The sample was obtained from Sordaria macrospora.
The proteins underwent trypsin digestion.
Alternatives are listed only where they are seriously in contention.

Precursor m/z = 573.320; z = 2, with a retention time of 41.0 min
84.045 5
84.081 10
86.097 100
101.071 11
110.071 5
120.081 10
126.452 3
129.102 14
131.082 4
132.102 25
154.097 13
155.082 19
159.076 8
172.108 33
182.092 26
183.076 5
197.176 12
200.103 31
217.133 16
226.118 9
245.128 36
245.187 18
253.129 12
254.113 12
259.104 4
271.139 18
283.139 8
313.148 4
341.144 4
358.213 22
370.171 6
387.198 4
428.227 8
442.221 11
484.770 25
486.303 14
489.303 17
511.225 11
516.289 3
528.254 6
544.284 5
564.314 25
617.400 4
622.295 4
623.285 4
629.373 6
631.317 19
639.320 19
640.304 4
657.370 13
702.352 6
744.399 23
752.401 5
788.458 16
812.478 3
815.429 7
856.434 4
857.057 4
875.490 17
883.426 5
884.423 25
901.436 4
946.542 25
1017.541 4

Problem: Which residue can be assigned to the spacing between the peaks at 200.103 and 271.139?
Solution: Gap 71.036: alanine (A), residue mass 71.037.

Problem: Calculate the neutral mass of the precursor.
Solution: First m/z − 1.00728, then × 2: 1144.625 Da.

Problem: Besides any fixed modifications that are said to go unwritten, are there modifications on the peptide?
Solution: No.

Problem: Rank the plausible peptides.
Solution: QAASGNKPFIL (confidence 99%)

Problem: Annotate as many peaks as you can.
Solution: 86.10 [immonium L/I], 245.13 [int PF], 172.11 [a_2], 200.10 [b_2], 182.09 [b_2-H2O], 946.54 [y_9], 564.31 [parent-H2O^2], 884.42 [b_9-NH3], 132.10 [y_1], 358.21 [int PFI], 639.32 [b_7-H2O], 245.19 [y_2], 271.14 [b_3], 875.49 [y_8], 489.30 [y_4], 217.13 [int PF-CO], 788.46 [y_7], 486.30 [int KPFI], 254.11 [b_3-NH3], 253.13 [b_3-H2O], 101.07 [a_1], 511.23 [b_6-H2O], 442.22 [b_9-H2O^2], 120.08 [immonium F], 84.08 [immonium K-NH3], 159.08 [int AS], 84.05 [immonium Q-NH3], 183.08 [b_2-NH3], 883.43 [b_9-H2O], 640.30 [b_7-NH3], 617.40 [y_5], 387.20 [int SGNK], 131.08 [int AS-CO], 341.14 [b_4-NH3], 901.44 [b_9], 259.10 [int SGN]

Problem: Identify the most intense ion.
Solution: m/z 86.097 represents immonium L/I, namely the immonium ion of leucine or isoleucine.

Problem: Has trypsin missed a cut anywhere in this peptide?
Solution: Count: 0.

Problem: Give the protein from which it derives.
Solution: adenosine kinase (SMACR_08849, A0A8S8ZX77), residues 291 to 301.

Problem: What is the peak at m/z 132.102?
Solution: It is y_1 at m/z 132.102: the last residue (L), charge 1+.